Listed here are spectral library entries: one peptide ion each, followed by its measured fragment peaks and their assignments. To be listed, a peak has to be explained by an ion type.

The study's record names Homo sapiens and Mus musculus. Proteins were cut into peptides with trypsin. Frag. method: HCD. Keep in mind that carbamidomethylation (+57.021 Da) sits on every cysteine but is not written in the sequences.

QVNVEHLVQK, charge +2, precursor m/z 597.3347
m/z:110.071 | i:249 | annotation:imm H
m/z:129.102 | i:599 | annotation:y1-H2O
m/z:130.086 | i:281 | annotation:y1-NH3
m/z:147.112 | i:483 | annotation:y1
m/z:200.139 | i:964 | annotation:a2
m/z:210.123 | i:179 | annotation:b2-H2O
m/z:211.108 | i:219 | annotation:b2-NH3
m/z:228.134 | i:319 | annotation:b2
m/z:257.160 | i:251 | annotation:y2-H2O
m/z:258.144 | i:348 | annotation:y2-NH3
m/z:275.171 | i:255 | annotation:y2
m/z:325.150 | i:402 | annotation:b3-NH3
m/z:345.174 | i:149 | annotation:b6-H2O 2+
m/z:374.239 | i:206 | annotation:y3
m/z:401.714 | i:165 | annotation:b7-H2O 2+
m/z:479.260 | i:145 | annotation:internal VEHL
m/z:483.771 | i:167 | annotation:y8 2+
m/z:487.324 | i:158 | annotation:y4
m/z:588.329 | i:889 | annotation:precursor-H2O 2+
m/z:588.823 | i:862 | annotation:precursor-NH3 2+
m/z:624.383 | i:323 | annotation:y5
m/z:690.321 | i:296 | annotation:b6-NH3
m/z:753.426 | i:510 | annotation:y6
m/z:802.417 | i:208 | annotation:b7-H2O
m/z:803.402 | i:406 | annotation:b7-NH3
m/z:820.430 | i:223 | annotation:b7
m/z:852.497 | i:225 | annotation:y7
m/z:901.487 | i:183 | annotation:b8-H2O
m/z:902.473 | i:382 | annotation:b8-NH3
m/z:966.535 | i:999 | annotation:y8
Match confidence: 0.99